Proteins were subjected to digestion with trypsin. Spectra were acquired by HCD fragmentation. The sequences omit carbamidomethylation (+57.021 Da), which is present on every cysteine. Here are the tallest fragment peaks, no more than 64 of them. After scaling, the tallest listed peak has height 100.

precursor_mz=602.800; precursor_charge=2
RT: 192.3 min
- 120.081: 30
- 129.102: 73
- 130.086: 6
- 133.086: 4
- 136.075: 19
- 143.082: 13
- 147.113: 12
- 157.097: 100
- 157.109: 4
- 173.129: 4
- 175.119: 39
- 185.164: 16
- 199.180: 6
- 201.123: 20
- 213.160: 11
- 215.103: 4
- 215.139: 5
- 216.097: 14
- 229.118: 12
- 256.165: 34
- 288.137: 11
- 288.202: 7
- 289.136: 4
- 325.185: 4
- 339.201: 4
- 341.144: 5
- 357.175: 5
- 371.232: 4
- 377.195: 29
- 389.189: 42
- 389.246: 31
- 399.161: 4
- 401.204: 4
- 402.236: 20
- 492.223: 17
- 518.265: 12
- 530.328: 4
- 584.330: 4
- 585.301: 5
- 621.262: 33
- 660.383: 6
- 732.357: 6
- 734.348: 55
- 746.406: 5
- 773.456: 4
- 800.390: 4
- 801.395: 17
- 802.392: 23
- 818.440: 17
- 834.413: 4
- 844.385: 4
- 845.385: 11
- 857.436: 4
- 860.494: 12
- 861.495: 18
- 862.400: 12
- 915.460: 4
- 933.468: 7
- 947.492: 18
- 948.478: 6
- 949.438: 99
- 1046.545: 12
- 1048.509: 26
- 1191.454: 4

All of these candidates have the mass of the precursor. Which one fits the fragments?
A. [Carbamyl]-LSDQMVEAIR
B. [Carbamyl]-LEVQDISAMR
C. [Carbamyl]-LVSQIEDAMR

Option C.

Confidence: very strong, 99%
Assignments:
a1	129.102
b1	157.097
y1-18	157.109
y1	175.119
internal SQ	216.097
b2	256.165
y2-17	289.136
b3-18	325.185
y3	377.195
y4	492.223
b5	584.330
y5	621.262
y6	734.348
y7-18	844.385
y7-17	845.385
y7	862.400
y8	949.438
y9	1048.509